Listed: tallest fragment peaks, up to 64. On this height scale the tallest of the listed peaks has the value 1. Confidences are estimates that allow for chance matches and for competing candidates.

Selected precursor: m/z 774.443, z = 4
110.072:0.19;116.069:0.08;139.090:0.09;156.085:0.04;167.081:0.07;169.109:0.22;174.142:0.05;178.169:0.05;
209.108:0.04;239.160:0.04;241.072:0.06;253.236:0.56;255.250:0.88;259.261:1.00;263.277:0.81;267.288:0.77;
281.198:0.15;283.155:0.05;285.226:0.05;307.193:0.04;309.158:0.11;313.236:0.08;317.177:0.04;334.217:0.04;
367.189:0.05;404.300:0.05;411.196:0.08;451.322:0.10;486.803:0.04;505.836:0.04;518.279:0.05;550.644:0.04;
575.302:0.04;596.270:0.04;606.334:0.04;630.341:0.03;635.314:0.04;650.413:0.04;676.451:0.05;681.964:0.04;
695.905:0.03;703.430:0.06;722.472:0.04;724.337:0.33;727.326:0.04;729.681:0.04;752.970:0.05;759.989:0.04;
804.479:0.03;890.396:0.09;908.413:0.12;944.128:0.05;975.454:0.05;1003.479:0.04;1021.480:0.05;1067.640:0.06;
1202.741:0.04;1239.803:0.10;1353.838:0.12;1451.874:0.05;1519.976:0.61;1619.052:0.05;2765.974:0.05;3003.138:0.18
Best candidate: [TMTpro]-SGC[Carbamidomethyl]DPSIMGIGPVPAINGALK[TMTpro]K[TMTpro], probable, 90%
PTMs: a TMTpro tag on the N-terminus, carbamidomethylation on C3, a TMTpro tag on K21 and a TMTpro tag on K22
Chemical formula: C118[13C]21H235N29[15N]6O38S2
Theoretical neutral mass: 3093.7500 Da
Bonds covered: 6 of 21
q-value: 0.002
Order not shown by the fragments: S1-D4, P5-S6, I7-P12, P14-A15, I16-K21
Fragment annotation: 451.322 = y1 | 676.451 = y7²⁺ | 724.337 = b4 | 890.396 = b6-H2O | 908.413 = b6 | 1003.479 = b7-H2O | 1519.976 = y9 | 1619.052 = y10

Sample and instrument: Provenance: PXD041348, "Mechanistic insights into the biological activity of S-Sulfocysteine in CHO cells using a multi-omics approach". The sample was sourced from Cricetulus griseus. Experimental condition: run type: fraction series; strain: CHO-K1 GS; material: cells; extract: tryptic peptides, high pH reversed-phase fraction; fraction: fraction 4. Proteins were cut into peptides with trypsin. The instrument was timsTOF Pro.